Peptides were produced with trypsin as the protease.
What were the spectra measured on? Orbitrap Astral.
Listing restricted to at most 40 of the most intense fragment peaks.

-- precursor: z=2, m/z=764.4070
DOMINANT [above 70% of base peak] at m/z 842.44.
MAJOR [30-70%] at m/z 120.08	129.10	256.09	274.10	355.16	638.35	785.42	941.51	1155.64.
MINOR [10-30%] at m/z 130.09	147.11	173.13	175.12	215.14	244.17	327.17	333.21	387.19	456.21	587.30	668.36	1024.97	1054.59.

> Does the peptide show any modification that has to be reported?
No modification to report.

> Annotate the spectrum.
y1 (147.11); y3 (333.21); y6 (638.35); y7 (785.42); y8 (842.44); y9 (941.51); y10 (1054.59); y11 (1155.64); b3 (274.10); b6 (587.30); y1-H2O (129.10); y1-NH3 (130.09); b3-H2O (256.09); b4-H2O (355.16); b5-H2O (456.21); b7-H2O (668.36); internal-TL (215.14); imm. F (120.08)

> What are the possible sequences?
GDTVTLVGFGTFSVK
Conf.: 0.99

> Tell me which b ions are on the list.
b3 and b6.

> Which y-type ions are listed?
y1, y3, y6, y7, y8, y9, y10 and y11.

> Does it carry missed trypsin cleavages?
Zero.

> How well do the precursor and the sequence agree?
The m/z calculates to 764.4063, so the error is +0.9 ppm.